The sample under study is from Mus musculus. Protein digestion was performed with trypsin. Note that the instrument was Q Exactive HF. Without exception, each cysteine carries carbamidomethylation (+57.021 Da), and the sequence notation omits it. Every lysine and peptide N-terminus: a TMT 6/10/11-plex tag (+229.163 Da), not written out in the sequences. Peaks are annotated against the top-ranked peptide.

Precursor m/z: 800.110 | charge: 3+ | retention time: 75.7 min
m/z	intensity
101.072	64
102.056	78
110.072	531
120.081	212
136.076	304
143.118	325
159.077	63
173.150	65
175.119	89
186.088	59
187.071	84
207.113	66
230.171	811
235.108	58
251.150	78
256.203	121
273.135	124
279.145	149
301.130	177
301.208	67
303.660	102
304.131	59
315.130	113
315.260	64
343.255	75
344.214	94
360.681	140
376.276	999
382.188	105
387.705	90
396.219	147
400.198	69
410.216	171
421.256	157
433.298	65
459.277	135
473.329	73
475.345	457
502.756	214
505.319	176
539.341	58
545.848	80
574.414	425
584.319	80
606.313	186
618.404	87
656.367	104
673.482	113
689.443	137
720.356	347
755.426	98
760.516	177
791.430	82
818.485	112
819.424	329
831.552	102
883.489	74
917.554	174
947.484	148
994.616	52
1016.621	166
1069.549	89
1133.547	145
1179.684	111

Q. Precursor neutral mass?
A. Subtract 1.00728 from the m/z and multiply the result by 3: 2397.308 Da.

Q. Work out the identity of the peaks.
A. 376.28 y_1 | 475.35 y_2 | 574.41 y_3 | 673.48 y_4 | 760.52 y_5 | 831.55 y_6 | 994.62 y_7 | 301.21 b_1 | 459.28 b_3 | 606.31 b_4 | 720.36 b_5 | 819.42 b_6 | 947.48 b_7 | 1133.55 b_9 | 755.43 b_6-CH4SO | 883.49 b_7-CH4SO | 1069.55 b_9-CH4SO | 791.43 a_6 | 315.13 int QGE | 101.07 immonium Q | 102.06 immonium E | 136.08 immonium Y | 230.17 cleaved tag

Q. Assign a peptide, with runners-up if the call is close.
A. ASAM[Oxidation]NVQGELSAYASVVVK (confidence 99%)